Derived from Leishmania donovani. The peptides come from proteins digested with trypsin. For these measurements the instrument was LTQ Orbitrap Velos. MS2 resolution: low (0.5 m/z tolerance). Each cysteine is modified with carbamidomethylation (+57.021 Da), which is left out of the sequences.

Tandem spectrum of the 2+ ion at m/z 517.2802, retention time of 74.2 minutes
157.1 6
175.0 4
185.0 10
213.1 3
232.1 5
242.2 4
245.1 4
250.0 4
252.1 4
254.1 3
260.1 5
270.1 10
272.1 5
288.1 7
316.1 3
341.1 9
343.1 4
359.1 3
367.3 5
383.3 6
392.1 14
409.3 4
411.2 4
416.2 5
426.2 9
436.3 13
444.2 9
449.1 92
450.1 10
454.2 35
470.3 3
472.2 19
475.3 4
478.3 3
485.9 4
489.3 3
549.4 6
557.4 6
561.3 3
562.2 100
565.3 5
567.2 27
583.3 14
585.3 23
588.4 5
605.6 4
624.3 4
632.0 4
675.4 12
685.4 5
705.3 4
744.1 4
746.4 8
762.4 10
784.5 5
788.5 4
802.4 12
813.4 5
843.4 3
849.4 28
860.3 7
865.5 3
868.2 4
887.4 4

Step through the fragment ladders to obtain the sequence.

A neutral mass of 1032.546 Da follows from the precursor at m/z 517.2802 with charge 2+.

y ladder, read from the C-terminal end, beginning with water plus a proton (19.018):
y1 175.0: +156.0 = R
y2 232.1: +57.1 = G
y3 392.1: +160.0 = C(+57.02)
y4 449.1: +57.0 = G
y5 562.2: +113.1 = L/I
y6 675.4: +113.2 = L/I
y7 762.4: +87.0 = S
y8 849.4: +87.0 = S
From the last y ion up to MH+: 184.2 = perhaps A + L/I, or P + S (order unknown)

Reading the b ions from the N-terminus, with a proton (1.007) as the start:
b2 185.0: +184.0 = perhaps A + L/I, or P + S (order unknown)
b3 272.1: +87.1 = S
b4 359.1: +87.0 = S
b5 472.2: +113.1 = L/I
b6 585.3: +113.1 = L/I
b8 802.4: +217.1 = perhaps C(+57.02) + G (order unknown)
Between the last b ion and the whole peptide (MH+ - H2O): 213.1 = perhaps G + R, or N + V (order unknown)

That gives <184.0>SSLLGCGR; these steps do not settle the rest. Leu and Ile weigh the same, so both are written L.

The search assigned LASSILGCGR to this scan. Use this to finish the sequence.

LA accounts for the 184.0 gap (calc. 184.121).
Its calculated mass is 1032.539 Da, and the precursor gives 1032.546.

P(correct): 0.99
Peaks accounted for: 562.2 y5, 449.1 y4, 454.2 b5-H2O, 849.4 y8, 567.2 b6-H2O, 585.3 b6, 472.2 b5, 392.1 y3, 675.4 y6, 802.4 b8, 450.1 y4 isotope, 762.4 y7, 185.0 b2, 444.2 a5, 341.1 b4-H2O, 272.1 b3, 232.1 y2, 784.5 b8-H2O, 175.0 y1, 624.3 b7-H2O, 359.1 b4, 254.1 b3-H2O